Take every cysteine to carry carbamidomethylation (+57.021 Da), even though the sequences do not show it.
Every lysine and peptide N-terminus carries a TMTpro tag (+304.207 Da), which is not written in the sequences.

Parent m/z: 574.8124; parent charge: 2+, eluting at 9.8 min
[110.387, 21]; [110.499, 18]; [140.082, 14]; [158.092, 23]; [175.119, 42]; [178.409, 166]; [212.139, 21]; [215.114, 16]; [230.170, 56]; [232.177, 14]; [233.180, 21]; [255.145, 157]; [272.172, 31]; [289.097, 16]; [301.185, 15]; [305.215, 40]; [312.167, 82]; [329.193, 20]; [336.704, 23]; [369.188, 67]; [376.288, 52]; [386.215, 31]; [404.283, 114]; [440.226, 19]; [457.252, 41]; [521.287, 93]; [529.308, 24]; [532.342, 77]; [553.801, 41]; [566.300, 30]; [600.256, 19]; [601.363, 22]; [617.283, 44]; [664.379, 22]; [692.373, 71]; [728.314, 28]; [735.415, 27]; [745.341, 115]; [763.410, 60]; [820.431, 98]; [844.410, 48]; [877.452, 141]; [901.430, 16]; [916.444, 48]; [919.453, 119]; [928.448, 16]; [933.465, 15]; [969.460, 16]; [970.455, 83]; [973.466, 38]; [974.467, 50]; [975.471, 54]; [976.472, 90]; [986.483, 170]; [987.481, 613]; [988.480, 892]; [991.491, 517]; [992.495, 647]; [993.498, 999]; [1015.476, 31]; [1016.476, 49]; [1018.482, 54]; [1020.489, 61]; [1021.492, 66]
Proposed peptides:
1) VQCAGGPR, 0.99
Chemical formula: C41[13C]7H82N14[15N]2O14S
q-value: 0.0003
Source protein: Serine/threonine-protein phosphatase 6 regulatory subunit 1 (PPP6R1, Q9UPN7)
Protein positions: 453-460
Observed mass: 1147.610 Da
Stretches of unproven order: none
Assignments:
158.092: y1-17
175.119: y1
255.145: y2-17
272.172: y2
289.097: internal-CAG
305.215: whole tag
312.167: y3-17
329.193: y3
369.188: y4-17
376.288: a1
386.215: y4
404.283: b1
440.226: y5-17
457.252: y5
532.342: b2
566.300: precursor-17^2
600.256: y6-17
617.283: y6
664.379: a3
692.373: b3
728.314: y7-17
735.415: a4
745.341: y7
763.410: b4
820.431: b5
877.452: b6

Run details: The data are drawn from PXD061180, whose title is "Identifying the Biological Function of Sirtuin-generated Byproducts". Species of origin: Homo sapiens. The sample: strain: HCT116; material: cell lysate; extract: soluble fraction after 48-58 °C heat gradient; multiplexed treatments: water control, O-acetyl-ADP-ribose, ADP-ribose, nicotinamide, NAD, AMP (1 mM each). The proteins had been digested by trypsin. The instrument was Orbitrap Fusion Lumos, and the fragmentation method was HCD.